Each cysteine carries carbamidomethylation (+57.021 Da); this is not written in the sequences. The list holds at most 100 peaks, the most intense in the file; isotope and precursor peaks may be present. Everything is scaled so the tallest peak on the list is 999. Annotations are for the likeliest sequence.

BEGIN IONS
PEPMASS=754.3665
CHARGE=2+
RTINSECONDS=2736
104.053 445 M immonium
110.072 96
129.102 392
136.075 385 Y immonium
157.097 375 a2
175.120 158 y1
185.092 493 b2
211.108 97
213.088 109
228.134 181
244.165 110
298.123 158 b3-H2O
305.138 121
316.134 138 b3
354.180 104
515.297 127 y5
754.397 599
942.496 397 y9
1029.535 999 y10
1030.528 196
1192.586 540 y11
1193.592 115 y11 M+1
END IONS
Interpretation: SPMYSGQIESVGPR [90%]
Mods: none; Precursor error: +3.2 ppm; Cleavages seen: 6 of 13; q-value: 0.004; Order taken from the database: S1-P2, G6-E9, S10-P13

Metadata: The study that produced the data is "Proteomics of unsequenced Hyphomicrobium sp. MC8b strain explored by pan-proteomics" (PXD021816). Source organism: Hyphomicrobium sp. MC8b. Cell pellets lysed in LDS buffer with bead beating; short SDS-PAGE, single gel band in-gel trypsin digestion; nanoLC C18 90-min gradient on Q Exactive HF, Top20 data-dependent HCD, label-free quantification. The sample: strain: MC8b; material: cells; medium: mineral minimal medium; time: exponential phase; genome: PRJEB40967. Proteins were subjected to digestion with trypsin. The instrument in this experiment was Q Exactive HF.